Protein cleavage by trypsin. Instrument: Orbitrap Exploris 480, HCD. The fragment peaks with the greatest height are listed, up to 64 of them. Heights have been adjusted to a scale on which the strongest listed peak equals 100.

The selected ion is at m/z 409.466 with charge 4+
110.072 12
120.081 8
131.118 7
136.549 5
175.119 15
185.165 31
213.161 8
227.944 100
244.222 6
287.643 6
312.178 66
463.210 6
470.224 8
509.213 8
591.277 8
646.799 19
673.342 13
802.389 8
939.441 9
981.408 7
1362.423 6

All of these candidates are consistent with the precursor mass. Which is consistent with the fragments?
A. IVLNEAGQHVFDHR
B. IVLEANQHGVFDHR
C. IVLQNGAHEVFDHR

C - IVLQNGAHEVFDHR. b and y ions with a match: 5 for A, 5 for B and 9 for C.

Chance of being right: 99%
Assignments: 175.12 is y1 | 312.18 is y2 | 287.64 is y4++ | 673.34 is y5 | 802.39 is y6 | 939.44 is y7 | 470.22 is y7++ | 591.28 is y10++ | 213.16 is b2 | 646.80 is y11-NH3++ | 185.17 is a2 | 110.07 is imm(H) | 120.08 is imm(F)